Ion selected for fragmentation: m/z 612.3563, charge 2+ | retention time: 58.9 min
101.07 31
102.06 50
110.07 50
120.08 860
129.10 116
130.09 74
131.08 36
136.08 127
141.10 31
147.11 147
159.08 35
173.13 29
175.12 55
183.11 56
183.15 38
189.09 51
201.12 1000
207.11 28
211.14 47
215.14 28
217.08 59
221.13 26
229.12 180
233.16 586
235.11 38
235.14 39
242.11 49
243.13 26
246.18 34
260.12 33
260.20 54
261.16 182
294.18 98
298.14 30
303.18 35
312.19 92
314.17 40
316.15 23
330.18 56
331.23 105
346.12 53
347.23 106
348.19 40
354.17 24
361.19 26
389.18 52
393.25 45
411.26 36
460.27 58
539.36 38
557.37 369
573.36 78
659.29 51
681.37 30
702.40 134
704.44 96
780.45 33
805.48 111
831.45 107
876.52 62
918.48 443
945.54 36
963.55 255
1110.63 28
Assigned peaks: y1 +K = 147.11 | y2 +V = 246.18 | y3 +T = 347.23 | y5 +PL = 557.37 | y6 +F = 704.44 | y7 +T = 805.48 | y8 +A = 876.52 | y9 +S = 963.55 | y10 +F = 1110.63 | b2 +LF = 261.16 | b3 +S = 348.19 | y1-H2O = 129.10 | y1-NH3 = 130.09 | y5-H2O = 539.36 | y9-H2O = 945.54 | b3-H2O = 330.18 | a2 = 233.16 | int(SA-CO) = 131.08 | int(SA) = 159.08 | int(TV-CO) = 173.13 | int(TV-H2O) = 183.11 | int(PL-CO) = 183.15 | int(TV) = 201.12 | int(FS-CO) = 207.11 | int(PL) = 211.14 | int(LT) = 215.14 | int(FS) = 235.11 | int(SAT-H2O) = 242.11 | int(SAT) = 260.12 | int(PLT-H2O) = 294.18 | int(PLT) = 312.19 | int(PLTV) = 411.26 | immonium F = 120.08
Leading candidate: LFSATFPLTVK [99%]
Modified residues: none | Calculated monoisotopic mass: 1222.6962 Da | Precursor mass error: +1.5 ppm | Matched intensity: 69% | Precursor neutral mass: 1222.698 Da | Peptide ends: one end was not made by the enzyme | Order not shown by the fragments: P7-L8

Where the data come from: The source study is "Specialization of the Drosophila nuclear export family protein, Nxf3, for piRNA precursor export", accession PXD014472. Taxon: Drosophila melanogaster. Recorded for this sample: strain: w1118; material: ovary; genotype: wild type (control); time: 3-5 days old; treatment: Nxf3 immunoprecipitation; extract: anti-Nxf3 immunoprecipitate, on-bead trypsin digest. Peptides were generated by digestion with trypsin. Acquisition details: instrument Q Exactive HF, fragmentation HCD.